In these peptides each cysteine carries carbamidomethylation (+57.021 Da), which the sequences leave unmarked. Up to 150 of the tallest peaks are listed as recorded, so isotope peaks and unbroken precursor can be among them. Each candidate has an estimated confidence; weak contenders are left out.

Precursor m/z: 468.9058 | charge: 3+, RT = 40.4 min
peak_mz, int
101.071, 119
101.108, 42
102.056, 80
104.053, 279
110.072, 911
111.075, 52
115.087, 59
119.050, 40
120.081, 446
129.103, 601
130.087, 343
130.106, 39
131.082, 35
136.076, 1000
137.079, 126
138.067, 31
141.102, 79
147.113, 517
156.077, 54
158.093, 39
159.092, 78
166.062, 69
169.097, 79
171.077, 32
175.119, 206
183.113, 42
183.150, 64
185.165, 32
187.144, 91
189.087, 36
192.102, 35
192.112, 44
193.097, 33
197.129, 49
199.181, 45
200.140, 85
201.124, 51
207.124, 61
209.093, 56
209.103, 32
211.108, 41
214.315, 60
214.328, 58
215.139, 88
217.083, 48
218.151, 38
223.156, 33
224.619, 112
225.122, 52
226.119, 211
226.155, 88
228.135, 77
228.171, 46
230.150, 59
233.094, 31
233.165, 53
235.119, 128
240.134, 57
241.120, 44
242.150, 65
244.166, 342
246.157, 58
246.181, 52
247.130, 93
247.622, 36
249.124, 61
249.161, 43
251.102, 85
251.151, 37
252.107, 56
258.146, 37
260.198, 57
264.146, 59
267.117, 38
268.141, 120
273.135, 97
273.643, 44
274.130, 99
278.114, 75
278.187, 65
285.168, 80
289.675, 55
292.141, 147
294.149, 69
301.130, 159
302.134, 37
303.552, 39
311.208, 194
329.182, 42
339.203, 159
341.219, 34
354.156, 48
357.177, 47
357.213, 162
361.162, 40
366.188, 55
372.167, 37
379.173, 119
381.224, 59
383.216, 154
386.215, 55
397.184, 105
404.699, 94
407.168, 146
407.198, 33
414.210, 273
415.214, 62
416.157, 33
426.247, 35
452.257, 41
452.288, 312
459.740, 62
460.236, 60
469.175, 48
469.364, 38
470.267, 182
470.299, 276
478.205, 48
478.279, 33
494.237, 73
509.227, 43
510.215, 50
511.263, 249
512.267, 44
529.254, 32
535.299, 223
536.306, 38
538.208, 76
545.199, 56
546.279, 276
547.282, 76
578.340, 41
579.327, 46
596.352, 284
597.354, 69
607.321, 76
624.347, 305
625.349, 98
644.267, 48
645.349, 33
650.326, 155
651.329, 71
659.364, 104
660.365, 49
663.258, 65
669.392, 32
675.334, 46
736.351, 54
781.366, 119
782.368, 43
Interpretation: QREPLMDGPHPK [very high]
Chemical formula: C60H97N19O18S | Calculated monoisotopic mass: 1403.6980 Da | Share of listed intensity explained: 41% | Backbone bonds with an ion: 10 of 11 | Observed mass: 1403.696 Da | Order not shown by the fragments: Q1-R2
Identified fragments:
m/z 110.072: H immonium
m/z 129.103: y1-H2O
m/z 147.113: y1
m/z 130.087: y1-NH3
m/z 244.166: y2
m/z 624.347: b5
m/z 596.352: a5
m/z 104.053: M immonium
m/z 414.210: b3
m/z 511.263: b4
m/z 535.299: y5
m/z 650.326: y6
m/z 292.141: int GPH
m/z 407.168: int DGPH
m/z 268.141: b2-NH3
m/z 781.366: y7
m/z 101.071: a1
m/z 397.184: b3-NH3
m/z 625.349: b5+i
m/z 247.130: b4-H2O²⁺
m/z 226.155: y2-H2O
m/z 102.056: E immonium
m/z 285.168: b2
m/z 607.321: b5-NH3
m/z 494.237: b4-NH3
m/z 651.329: y6+i
m/z 597.354: a5+i
m/z 415.214: b3+i
m/z 381.224: y3
m/z 386.215: a3
m/z 111.075: H immonium+i
m/z 512.267: b4+i
m/z 782.368: y7+i
m/z 101.108: K immonium
m/z 130.106: y1-H2O+i
m/z 536.306: y5+i
m/z 247.622: b4-NH3²⁺
m/z 478.279: y4

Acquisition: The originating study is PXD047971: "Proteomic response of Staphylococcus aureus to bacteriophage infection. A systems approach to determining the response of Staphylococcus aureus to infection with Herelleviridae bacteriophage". Sample organism: Staphylococcus aureus. Recorded for this sample: strain: SA191REV (sequence type 239); material: cells; medium: LB. The digesting enzyme was trypsin. Measured on Q Exactive HF.